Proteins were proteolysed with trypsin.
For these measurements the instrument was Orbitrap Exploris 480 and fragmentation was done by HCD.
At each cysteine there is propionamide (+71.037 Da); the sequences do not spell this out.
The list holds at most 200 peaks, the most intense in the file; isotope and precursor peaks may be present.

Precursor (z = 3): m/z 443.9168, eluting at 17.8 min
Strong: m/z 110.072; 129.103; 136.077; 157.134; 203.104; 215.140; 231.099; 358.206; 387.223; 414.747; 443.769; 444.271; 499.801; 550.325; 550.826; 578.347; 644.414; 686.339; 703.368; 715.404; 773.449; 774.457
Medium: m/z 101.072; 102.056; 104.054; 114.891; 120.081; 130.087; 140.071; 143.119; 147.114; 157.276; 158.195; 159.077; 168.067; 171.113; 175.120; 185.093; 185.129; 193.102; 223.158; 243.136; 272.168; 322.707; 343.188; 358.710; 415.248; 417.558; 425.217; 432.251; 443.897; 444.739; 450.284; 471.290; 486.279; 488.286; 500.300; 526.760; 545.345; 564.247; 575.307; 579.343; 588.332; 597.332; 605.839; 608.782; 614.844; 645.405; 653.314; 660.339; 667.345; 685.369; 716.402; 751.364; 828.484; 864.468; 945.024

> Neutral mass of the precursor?
Take the m/z, subtract 1.00728, multiply what remains by 3, and you get 1328.729 Da.

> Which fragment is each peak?
147.114 y_1; 450.284 y_3; 578.347 y_4; 715.404 y_5; 358.206 y_5²⁺; 828.484 y_6; 414.747 y_6²⁺; 471.290 y_7²⁺; 499.801 y_8²⁺; 550.325 y_9²⁺; 614.844 y_10²⁺; 231.099 b_2; 129.103 y_1-H2O; 130.087 y_1-NH3; 605.839 y_10-H2O²⁺; 597.332 b_6-H2O; 203.104 a_2; 101.072 immonium Q; 102.056 immonium E; 110.072 immonium H; 120.081 immonium F; 358.710 y_5²⁺ iso1; 415.248 y_6²⁺ iso1; 500.300 y_8²⁺ iso1; 550.826 y_9²⁺ iso1; 716.402 y_5 iso1

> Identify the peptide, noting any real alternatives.
TETGILHQFRK [99%]

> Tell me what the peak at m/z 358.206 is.
You are looking at y_5²⁺ at m/z 358.206, which corresponds to the last 5 residues (HQFRK), charge 2+.